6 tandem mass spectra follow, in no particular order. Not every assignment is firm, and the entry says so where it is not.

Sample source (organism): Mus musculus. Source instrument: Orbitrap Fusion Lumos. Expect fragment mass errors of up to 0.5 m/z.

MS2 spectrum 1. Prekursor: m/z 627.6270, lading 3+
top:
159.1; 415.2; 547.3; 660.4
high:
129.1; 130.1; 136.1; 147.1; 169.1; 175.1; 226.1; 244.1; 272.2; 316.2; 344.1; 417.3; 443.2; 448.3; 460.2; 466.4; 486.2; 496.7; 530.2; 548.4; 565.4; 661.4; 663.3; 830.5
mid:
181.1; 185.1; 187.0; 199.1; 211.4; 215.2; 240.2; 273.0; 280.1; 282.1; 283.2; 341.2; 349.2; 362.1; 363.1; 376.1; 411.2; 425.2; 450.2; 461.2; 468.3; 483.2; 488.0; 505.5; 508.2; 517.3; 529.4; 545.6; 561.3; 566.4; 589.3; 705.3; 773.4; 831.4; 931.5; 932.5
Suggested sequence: RS[+79.9663]SHDWTTGLLSPSTR
Certainty: 65%
Other candidates: RSS[+79.9663]HDWTTGLLSPSTR, probability 35%
Ion assignments (top candidate):
m/z 129.1: a(1)
m/z 159.1: immonium W
m/z 175.1: y(1)
m/z 283.2: b(5)-H3PO4++
m/z 376.1: b(6)-H3PO4++
m/z 411.2: b(3)
m/z 425.2: b(6)++
m/z 450.2: b(4)-H3PO4
m/z 460.2: y(4)
m/z 466.4: y(9)++
m/z 547.3: y(5)
m/z 548.4: y(5) M+1
m/z 565.4: b(5)-H3PO4
m/z 660.4: y(6)
m/z 661.4: y(6) M+1
m/z 663.3: b(5)
m/z 773.4: y(7)
m/z 830.5: y(8)
m/z 831.4: y(8) M+1
m/z 931.5: y(9)
m/z 932.5: y(9) M+1

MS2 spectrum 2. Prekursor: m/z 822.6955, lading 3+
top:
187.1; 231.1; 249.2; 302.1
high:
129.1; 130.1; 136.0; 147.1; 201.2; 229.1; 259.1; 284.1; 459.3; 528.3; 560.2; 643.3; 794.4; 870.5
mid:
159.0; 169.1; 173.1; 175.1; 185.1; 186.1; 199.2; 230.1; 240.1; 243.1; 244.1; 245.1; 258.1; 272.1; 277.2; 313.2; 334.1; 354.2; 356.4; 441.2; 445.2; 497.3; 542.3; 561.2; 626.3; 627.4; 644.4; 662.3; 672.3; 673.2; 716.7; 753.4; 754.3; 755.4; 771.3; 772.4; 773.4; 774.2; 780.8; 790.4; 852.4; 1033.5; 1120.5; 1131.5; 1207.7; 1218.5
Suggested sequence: EFGEDLVEQNSSYVQDS[+79.9663]PSKK
Certainty: 95%
Ion assignments:
m/z 129.1: y(1)-H2O
m/z 136.0: immonium Y
m/z 147.1: y(1)
m/z 249.2: a(2)
m/z 258.1: y(2)-NH3
m/z 259.1: b(2)-H2O
m/z 277.2: b(2)
m/z 334.1: b(3)
m/z 445.2: b(4)-H2O
m/z 459.3: y(4)
m/z 528.3: y(5)-H3PO4
m/z 626.3: y(5)
m/z 643.3: y(6)-H3PO4
m/z 644.4: y(6)-H3PO4 M+1
m/z 673.2: b(6)-H2O
m/z 771.3: y(7)-H3PO4
m/z 852.4: y(7)-NH3
m/z 870.5: y(8)-H3PO4
m/z 1033.5: y(9)-H3PO4
m/z 1131.5: y(9)
m/z 1218.5: y(10)

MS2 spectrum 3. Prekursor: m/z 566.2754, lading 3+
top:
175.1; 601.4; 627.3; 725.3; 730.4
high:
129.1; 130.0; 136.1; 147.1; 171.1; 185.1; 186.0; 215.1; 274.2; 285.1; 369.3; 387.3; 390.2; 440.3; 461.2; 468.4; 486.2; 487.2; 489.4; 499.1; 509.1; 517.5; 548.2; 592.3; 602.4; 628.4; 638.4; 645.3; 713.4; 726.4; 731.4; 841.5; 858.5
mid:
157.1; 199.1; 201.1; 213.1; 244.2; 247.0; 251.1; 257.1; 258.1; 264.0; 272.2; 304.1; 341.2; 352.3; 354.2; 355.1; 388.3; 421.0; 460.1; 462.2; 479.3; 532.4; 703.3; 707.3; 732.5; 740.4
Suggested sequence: no confident match

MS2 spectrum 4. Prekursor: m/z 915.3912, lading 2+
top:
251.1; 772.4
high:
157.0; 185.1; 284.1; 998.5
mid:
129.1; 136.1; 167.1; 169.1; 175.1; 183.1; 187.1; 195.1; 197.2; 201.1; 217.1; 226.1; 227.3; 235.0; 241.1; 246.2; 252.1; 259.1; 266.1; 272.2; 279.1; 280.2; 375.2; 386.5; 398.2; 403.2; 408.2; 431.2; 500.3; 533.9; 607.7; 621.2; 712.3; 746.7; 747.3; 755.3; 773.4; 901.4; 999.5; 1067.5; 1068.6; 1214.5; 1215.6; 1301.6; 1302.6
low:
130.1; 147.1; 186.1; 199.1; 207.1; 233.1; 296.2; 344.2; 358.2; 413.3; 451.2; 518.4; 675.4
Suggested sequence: SPVFSFS[+79.9663]PEPGAGDEAR
Certainty: 99%
Ion assignments:
m/z 157.0: a(2)
m/z 167.1: b(2)-H2O
m/z 175.1: y(1)
m/z 185.1: b(2)
m/z 246.2: y(2)
m/z 266.1: b(3)-H2O
m/z 284.1: b(3)
m/z 375.2: y(3)
m/z 403.2: a(4)
m/z 413.3: b(4)-H2O
m/z 431.2: b(4)
m/z 451.2: y(9)++
m/z 500.3: b(5)-H2O
m/z 518.4: b(5)
m/z 675.4: y(7)
m/z 755.3: y(8)-NH3
m/z 772.4: y(8)
m/z 773.4: y(8) M+1
m/z 901.4: y(9)
m/z 998.5: y(10)
m/z 999.5: y(10) M+1
m/z 1067.5: y(11)-H3PO4
m/z 1068.6: y(11)-H3PO4 M+1
m/z 1214.5: y(12)-H3PO4
m/z 1215.6: y(12)-H3PO4 M+1
m/z 1301.6: y(13)-H3PO4
m/z 1302.6: y(13)-H3PO4 M+1

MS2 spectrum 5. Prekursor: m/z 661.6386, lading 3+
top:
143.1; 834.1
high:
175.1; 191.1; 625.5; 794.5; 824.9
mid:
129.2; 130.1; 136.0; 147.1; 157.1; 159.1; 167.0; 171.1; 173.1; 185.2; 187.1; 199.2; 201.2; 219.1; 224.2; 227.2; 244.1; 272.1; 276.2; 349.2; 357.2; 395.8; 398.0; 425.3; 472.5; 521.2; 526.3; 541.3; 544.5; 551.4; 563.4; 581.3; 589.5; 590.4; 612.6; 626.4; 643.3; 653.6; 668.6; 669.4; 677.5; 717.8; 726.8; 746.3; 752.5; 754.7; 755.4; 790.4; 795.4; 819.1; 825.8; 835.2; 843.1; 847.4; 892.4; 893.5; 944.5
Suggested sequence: SMGTGDSAGVEVPSS[+79.9663]PLRR
Certainty: 85%
Other candidates: SMGTGDSAGVEVPS[+79.9663]SPLRR, probability 10%
Ion assignments (top candidate):
m/z 175.1: y(1)
m/z 191.1: a(2)
m/z 201.2: b(2)-H2O
m/z 219.1: b(2)
m/z 276.2: b(3)
m/z 541.3: y(4)
m/z 625.5: y(12)-H3PO4++
m/z 717.8: y(13)++
m/z 794.5: y(7)-H3PO4
m/z 834.1: y(17)-H3PO4++
m/z 892.4: y(7)

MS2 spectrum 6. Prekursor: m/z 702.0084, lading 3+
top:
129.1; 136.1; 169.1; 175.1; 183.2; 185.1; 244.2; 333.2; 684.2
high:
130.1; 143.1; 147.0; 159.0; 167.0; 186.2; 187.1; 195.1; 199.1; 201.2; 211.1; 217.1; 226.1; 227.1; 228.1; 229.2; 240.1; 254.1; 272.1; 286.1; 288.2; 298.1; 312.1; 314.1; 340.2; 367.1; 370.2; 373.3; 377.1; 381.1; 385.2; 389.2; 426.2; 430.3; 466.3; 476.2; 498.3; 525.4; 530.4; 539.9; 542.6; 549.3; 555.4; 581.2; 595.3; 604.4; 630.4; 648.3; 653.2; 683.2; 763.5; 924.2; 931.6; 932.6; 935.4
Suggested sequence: none found